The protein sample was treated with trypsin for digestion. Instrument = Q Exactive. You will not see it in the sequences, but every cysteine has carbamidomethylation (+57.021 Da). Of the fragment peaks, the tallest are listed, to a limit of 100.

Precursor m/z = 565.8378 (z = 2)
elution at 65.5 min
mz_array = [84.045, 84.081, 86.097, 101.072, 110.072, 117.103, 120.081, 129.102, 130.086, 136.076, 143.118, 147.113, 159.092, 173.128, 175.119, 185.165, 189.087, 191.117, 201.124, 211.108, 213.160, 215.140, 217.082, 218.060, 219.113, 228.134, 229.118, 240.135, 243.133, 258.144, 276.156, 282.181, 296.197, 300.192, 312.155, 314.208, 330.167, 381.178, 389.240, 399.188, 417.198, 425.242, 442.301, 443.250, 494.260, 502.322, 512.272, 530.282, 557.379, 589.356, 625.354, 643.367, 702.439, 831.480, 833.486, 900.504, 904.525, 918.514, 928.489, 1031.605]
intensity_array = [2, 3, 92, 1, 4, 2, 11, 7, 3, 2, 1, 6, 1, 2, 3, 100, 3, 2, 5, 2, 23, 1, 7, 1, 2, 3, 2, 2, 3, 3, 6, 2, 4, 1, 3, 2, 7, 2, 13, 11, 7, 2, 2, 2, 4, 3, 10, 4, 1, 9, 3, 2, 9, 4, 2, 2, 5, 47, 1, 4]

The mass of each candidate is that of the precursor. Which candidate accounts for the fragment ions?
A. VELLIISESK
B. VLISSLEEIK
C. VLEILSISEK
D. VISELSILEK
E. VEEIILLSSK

D (VISELSILEK).

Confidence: very strong, 99%
Ion assignments:
84.045 → E-H2O immonium
84.081 → K-NH3 immonium
86.097 → L/I immonium
129.102 → y1-H2O
130.086 → y1-NH3
147.113 → y1
173.128 → int. IS-CO
185.165 → a2
189.087 → int. SE-CO
201.124 → int. IS
213.160 → b2
215.140 → int. EL-CO
217.082 → int. SE
243.133 → int. EL
258.144 → y2-H2O
276.156 → y2
282.181 → b3-H2O
296.197 → int. LSI-H2O
300.192 → b3
312.155 → int. ISE-H2O
314.208 → int. LSI
330.167 → int. ISE
389.240 → y3
417.198 → int. SELS
443.250 → int. ISEL
502.322 → y4
589.356 → y5
702.439 → y6
831.480 → y7
900.504 → y8-H2O
918.514 → y8
1031.605 → y9